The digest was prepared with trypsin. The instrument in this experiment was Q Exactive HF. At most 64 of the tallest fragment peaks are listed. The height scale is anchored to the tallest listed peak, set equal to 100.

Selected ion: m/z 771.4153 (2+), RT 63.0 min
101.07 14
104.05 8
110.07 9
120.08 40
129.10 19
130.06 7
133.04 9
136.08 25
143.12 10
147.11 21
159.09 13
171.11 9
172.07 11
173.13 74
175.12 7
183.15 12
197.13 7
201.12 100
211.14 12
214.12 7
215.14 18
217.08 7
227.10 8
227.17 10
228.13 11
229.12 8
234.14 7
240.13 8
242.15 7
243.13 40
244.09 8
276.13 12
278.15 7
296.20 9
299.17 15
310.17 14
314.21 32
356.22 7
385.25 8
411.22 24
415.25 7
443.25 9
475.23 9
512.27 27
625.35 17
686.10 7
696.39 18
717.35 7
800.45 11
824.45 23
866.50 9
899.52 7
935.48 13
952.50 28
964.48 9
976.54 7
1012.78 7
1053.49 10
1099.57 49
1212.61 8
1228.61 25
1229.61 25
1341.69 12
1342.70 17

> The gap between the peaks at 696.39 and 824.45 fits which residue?
That is a gap of 128.06, so it matches glutamine (Q) (residue mass 128.06).

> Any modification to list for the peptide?
No, there is none to report.

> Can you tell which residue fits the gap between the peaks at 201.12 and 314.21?
With a residue mass of 113.08, leucine or isoleucine (L/I) matches the gap of 113.09.

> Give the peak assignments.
{"immonium Q": 101.07, "immonium F": 120.08, "y1-H2O": 129.10, "immonium Y": 136.08, "y1": 147.11, "a2": 173.13, "int(LT-H2O)": 197.13, "b2": 201.12, "int(LT)": 215.14, "int(LL)": 227.17, "int(LE)": 243.13, "int(FQ)": 276.13, "b3-H2O": 296.20, "y2": 310.17, "b3": 314.21, "int(LLE)": 356.22, "y3": 411.22, "a4": 415.25, "b4": 443.25, "int(FQQA)": 475.23, "y4": 512.27, "y5": 625.35, "y6": 696.39, "y7": 824.45, "y8-NH3": 935.48, "y8": 952.50, "y9": 1099.57, "y10": 1228.61, "y10+i": 1229.61, "y11": 1341.69, "y11+i": 1342.70}

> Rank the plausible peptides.
SLLEFQQALTTYK (99%)